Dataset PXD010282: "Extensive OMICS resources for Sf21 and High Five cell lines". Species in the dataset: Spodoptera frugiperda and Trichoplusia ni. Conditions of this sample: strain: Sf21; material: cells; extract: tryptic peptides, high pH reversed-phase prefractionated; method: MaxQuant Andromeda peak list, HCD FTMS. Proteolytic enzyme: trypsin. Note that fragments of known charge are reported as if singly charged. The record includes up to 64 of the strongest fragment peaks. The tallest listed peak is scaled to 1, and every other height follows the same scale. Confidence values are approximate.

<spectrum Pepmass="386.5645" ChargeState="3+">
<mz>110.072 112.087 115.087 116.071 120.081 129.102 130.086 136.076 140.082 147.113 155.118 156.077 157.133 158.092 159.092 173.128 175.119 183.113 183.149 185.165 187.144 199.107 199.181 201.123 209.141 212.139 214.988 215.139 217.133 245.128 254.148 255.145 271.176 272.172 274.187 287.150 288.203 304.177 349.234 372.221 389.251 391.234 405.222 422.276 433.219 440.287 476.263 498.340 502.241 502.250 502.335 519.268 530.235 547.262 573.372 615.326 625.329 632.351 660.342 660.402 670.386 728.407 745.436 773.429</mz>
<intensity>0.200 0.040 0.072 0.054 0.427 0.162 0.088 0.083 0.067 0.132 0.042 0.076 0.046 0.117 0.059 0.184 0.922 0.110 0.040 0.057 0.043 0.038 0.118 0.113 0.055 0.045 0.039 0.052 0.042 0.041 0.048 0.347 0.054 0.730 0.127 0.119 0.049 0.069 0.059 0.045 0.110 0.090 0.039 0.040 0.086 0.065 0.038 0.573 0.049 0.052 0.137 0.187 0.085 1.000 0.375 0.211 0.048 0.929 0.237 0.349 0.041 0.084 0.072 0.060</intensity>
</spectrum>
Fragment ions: 175.119 is y1, 272.172 is y2, 498.340 is y4, 304.177 is b2, 433.219 is b3, 547.262 is b4, 660.342 is b5, 773.429 is b6, 158.092 is y1-NH3, 255.145 is y2-NH3, 287.150 is b2-NH3, 530.235 is b4-NH3, 405.222 is a3, 519.268 is a4, 632.351 is a5, 745.436 is a6, 112.087 is Imm-R-NH3, 120.081 is Imm-F
Assignment: FRENIIIPR (0.99)
Modifications: none | Precursor error: -0.0 ppm | Backbone bonds with an ion: 7 of 8 | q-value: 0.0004 | Precursor neutral mass: 1156.672 Da